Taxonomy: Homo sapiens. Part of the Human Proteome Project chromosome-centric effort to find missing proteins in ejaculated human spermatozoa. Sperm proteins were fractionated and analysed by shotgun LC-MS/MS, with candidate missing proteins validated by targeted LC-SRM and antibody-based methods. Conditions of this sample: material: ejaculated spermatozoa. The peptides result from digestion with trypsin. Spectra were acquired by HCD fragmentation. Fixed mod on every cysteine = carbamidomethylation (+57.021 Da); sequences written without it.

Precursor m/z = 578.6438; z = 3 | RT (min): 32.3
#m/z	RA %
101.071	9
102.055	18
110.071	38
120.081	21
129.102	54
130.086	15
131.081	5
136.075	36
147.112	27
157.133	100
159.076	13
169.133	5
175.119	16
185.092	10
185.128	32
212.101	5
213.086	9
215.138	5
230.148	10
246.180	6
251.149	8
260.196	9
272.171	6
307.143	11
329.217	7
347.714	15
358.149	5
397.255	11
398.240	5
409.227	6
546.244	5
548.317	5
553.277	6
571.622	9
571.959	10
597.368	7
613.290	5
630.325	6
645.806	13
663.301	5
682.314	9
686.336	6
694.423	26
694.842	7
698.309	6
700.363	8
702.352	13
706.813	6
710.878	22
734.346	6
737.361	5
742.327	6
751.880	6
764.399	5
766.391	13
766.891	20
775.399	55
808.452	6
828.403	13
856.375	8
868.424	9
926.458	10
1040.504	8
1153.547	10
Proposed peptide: ALETREPENPSLHLK
Estimated probability: 99%
Could also be: none
PTMs: none
Formula: C75H124N22O25
Theoretical neutral mass: 1732.9108 Da
Bonds covered: 9 of 14
Protein match: Tetratricopeptide repeat protein 21A (TTC21A, Q8NDW8)
Precursor neutral mass: 1732.910 Da
Order not shown by the fragments: A1-L2, T4-E6, P7-E8, S11-L12
Ions assigned: 102.055 E immonium, 110.071 H immonium, 129.102 y1-H2O, 130.086 y1-NH3, 147.112 y1, 157.133 a2, 185.092 internal PS, 185.128 b2, 212.101 internal NP, 251.149 internal LH, 260.196 y2, 347.714 y6 2+, 397.255 y3, 548.317 internal PSLHL, 597.368 y5, 694.423 y6, 700.363 b6, 710.878 y12 2+, 766.391 y13-H2O 2+, 766.891 y13-NH3 2+, 775.399 y13 2+, 926.458 b8, 1040.504 b9